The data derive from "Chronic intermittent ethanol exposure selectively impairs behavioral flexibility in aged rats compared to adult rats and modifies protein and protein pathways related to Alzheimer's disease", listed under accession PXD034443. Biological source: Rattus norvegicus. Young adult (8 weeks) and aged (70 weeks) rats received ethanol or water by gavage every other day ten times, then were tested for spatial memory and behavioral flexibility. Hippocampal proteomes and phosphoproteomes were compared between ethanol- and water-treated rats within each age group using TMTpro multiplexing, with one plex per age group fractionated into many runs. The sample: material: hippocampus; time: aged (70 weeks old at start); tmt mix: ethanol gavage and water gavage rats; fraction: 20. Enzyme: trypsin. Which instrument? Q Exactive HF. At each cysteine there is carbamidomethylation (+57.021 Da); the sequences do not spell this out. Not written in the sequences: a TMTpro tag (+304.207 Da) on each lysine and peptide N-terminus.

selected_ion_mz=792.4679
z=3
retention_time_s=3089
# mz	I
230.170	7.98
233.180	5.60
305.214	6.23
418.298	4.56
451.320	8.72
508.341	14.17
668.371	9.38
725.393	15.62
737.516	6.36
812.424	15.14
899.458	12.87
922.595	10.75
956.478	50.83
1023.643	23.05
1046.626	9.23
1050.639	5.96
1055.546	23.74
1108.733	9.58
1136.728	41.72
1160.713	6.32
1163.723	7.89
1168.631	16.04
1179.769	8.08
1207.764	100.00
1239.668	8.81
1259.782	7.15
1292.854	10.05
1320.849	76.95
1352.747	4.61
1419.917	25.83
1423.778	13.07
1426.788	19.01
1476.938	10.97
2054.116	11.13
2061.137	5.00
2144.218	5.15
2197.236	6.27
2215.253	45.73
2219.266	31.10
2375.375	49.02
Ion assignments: {"b6": 1207.764, "b7": 1320.849, "y7": 956.478, "p": 2375.375, "b5": 1136.728, "b8": 1419.917, "y8": 1055.546, "b4": 1023.643, "y9": 1168.631, "y4": 725.393, "y5": 812.424, "y2": 508.341, "y6": 899.458, "b9": 1476.938, "b3": 922.595, "a7": 1292.854, "a5": 1108.733, "y3": 668.371, "y10": 1239.668, "y1": 451.320, "a6": 1179.769, "b1": 737.516, "whole tag": 305.214, "y11": 1352.747}
Suggested sequence: KGQTLALVGSSGCGK
Estimated probability: 99%
Runners-up: -
Mods: only the fixed ones
Precursor mass error: -0.2 ppm
Intensity explained: 75%
Bond coverage: 13 of 14
Order taken from the database: G2-Q3